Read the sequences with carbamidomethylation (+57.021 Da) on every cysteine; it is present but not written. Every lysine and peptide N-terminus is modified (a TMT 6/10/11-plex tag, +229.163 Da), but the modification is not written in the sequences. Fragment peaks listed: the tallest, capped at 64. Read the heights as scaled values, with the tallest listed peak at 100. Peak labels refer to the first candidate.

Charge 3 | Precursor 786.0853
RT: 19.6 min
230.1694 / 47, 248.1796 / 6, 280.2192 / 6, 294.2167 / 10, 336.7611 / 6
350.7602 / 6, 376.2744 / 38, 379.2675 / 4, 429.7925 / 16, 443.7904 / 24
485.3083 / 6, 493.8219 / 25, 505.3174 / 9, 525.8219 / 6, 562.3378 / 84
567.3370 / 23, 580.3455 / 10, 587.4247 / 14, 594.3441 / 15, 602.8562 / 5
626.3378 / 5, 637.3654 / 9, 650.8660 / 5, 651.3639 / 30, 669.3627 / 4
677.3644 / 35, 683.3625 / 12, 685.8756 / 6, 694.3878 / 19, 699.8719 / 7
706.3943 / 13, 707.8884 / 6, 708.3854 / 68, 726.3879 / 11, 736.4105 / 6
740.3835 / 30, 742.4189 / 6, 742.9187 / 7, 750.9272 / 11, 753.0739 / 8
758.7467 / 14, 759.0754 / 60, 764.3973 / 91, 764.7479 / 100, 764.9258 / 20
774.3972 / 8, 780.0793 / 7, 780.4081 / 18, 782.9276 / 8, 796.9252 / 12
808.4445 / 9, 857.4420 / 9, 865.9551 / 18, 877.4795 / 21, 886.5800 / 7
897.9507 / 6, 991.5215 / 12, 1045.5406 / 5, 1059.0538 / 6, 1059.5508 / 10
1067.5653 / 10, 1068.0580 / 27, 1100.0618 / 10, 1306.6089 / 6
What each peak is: 376.2744 is y1 +K, 505.3174 is y2 +E, 562.3378 is y3 +G, 677.3644 is y4 +D, 764.3973 is y5 +S, 877.4795 is y6 +L, 991.5215 is y7 +N, 587.4247 is b1 +K, 294.2167 is b1²⁺, 350.7602 is b2²⁺ +L, 379.2675 is b3²⁺ +G, 886.5800 is b4 +E, 443.7904 is b4²⁺, 626.3378 is b6²⁺ +M[Oxidation]W[Dioxidation], 683.3625 is b7²⁺ +N, 740.3835 is b8²⁺ +N, 796.9252 is b9²⁺ +L, 897.9507 is b11²⁺ +SD, 1306.6089 is y9-NH3, 764.7479 is precursor-CH4SO³⁺, 780.0793 is precursor-H2O³⁺, 780.4081 is precursor-NH3³⁺, 230.1694 is whole tag
Candidate: KLGEM[Oxidation]W[Dioxidation]NNLSDGEK
Confidence: 90%
Mods: oxidation on M5 and dioxidation on W6 | Molecular formula: C93[13C]12H169N22[15N]3O33S | Bonds covered: 12 of 13 | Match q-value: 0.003 | Source protein: High mobility group protein B3 (HMGB3, P40618) | Residues: 126-139 | Neutral mass: 2355.234 Da

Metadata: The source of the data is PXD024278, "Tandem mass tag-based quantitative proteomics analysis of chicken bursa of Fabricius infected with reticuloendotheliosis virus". Sample organism: Gallus gallus. Experimental condition: strain: specific-pathogen-free chicken; material: bursa of Fabricius; fraction: 5. Proteolysis was carried out with trypsin. How were the spectra acquired? On Q Exactive Plus, using HCD.